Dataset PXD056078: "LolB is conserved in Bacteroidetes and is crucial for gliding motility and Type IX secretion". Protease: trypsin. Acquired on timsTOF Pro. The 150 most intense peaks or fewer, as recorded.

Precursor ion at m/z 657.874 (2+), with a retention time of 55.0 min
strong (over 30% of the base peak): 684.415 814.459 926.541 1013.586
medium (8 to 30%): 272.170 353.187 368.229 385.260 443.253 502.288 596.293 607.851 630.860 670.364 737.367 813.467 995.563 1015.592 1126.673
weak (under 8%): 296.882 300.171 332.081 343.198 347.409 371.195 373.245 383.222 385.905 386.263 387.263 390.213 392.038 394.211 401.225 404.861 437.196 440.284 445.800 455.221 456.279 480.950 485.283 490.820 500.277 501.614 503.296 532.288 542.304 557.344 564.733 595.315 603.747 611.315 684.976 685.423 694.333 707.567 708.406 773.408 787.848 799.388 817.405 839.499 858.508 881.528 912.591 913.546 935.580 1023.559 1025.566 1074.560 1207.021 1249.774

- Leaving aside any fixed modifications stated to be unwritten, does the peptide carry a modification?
  No, there is none to report.

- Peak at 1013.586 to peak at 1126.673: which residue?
  The residue mass of leucine or isoleucine (L/I) is 113.084, which matches the gap of 113.087.

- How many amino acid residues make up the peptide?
  It contains 11 residues.

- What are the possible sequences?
  TSISLEWLLPR, 0.99

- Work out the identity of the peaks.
  y2 (272.170); WL internal (300.171); y3-NH3 (368.229); b4-H2O (371.195); y3 (385.260); y3 M+1 (386.263); ISLE internal (443.253); b5 (502.288); b5 M+1 (503.296); y5 (684.415); y5 M+1 (685.423); b7-H2O (799.388); y6 (813.467); b7 (817.405); y7 (926.541); y8-H2O (995.563); y8 (1013.586); b9-H2O (1025.566); y9 (1126.673)

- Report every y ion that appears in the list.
  y2, y3, y5, y6, y7, y8 and y9.

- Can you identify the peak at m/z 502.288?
  What appears at m/z 502.288 is b5, namely the first 5 residues (TSISL), charge 1+.

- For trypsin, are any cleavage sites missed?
  No.